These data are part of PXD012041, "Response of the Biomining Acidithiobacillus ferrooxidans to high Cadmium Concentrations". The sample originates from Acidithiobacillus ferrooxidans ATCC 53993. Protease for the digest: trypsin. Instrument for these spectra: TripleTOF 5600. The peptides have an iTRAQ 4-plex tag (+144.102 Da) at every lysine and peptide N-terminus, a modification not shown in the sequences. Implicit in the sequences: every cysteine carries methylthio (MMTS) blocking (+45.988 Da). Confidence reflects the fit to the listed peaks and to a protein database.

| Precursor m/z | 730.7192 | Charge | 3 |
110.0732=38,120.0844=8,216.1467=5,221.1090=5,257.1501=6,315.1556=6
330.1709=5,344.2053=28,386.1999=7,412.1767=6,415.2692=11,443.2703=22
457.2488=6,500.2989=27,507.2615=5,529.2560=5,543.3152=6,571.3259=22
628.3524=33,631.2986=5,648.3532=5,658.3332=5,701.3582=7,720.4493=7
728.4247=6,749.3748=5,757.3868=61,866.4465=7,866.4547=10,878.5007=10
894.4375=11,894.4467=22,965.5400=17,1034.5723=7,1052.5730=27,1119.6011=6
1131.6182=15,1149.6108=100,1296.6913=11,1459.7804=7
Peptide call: AQVGAGEHFPSSGTVFLSVR
Certainty: 0.99
Modifications: only the fixed ones; Precursor mass error: +0.3 ppm; Explained intensity: 77%; Backbone bonds with an ion: 13 of 19; Organism: Acidithiobacillus ferrooxidans; Residues whose order the peaks leave open: G13-T14, V15-R20
Assignments: [(720.45, "y6"), (878.50, "y8"), (965.54, "y9"), (1052.57, "y10"), (1149.61, "y11"), (1296.69, "y12"), (216.15, "b1"), (344.21, "b2"), (443.27, "b3"), (500.30, "b4"), (571.33, "b5"), (628.35, "b6"), (757.39, "b7"), (894.45, "b8"), (1034.57, "y10-H2O"), (1131.62, "y11-H2O"), (866.45, "a8"), (110.07, "imm. H")]